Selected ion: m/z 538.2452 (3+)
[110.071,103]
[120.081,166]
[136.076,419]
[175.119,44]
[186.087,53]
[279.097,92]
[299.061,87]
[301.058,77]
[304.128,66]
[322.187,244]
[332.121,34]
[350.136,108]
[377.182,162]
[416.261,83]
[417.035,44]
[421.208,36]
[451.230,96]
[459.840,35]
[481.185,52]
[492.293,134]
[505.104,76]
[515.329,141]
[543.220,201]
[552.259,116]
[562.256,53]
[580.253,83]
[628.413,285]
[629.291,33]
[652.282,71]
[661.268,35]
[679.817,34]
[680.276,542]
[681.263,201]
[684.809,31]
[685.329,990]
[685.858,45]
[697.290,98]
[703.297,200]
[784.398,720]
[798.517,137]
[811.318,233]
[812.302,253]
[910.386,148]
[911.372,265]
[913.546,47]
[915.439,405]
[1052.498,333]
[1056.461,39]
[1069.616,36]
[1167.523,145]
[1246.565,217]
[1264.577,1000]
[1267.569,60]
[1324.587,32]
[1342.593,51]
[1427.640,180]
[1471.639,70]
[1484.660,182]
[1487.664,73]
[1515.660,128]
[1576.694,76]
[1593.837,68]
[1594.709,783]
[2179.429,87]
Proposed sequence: QGYPDHMVFSEFR 99%
Modifications: none | Monoisotopic mass: 1611.7140 Da | Error: -0.1 ppm | Share of listed intensity explained: 66% | Source protein: Unconventional myosin-XVIIIa (MYO18A, Q92614) | Residues: 1110-1122 | Protein's organism: Homo sapiens
Peak labels:
110.071,imm H
120.081,imm F
136.076,imm Y
175.119,y1+
186.087,b2+
322.187,y2+
332.121,b3-NH3+
451.230,y3+
481.185,int. PDHM
543.220,b5-H2O+
580.253,int. PDHMV
680.276,b6-H2O+
681.263,b6-NH3+
685.329,y5+
784.398,y6+
811.318,b7-H2O+
812.302,b7-NH3+
910.386,b8-H2O+
911.372,b8-NH3+
915.439,y7+
1052.498,y8+
1167.523,y9+
1246.565,y10-H2O+
1264.577,y10+
1427.640,y11+
1484.660,y12+

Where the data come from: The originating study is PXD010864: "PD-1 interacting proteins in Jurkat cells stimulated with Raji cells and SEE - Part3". Sample origin: Homo sapiens. Conditions of this sample: strain: Jurkat T cells with Raji B cells; material: cell lysate; extract: Strep-Tactin affinity purification of PD-1 complexes. The peptides result from digestion with trypsin. Source instrument: Orbitrap Fusion Lumos. Note that fragments of known charge are reported as if singly charged.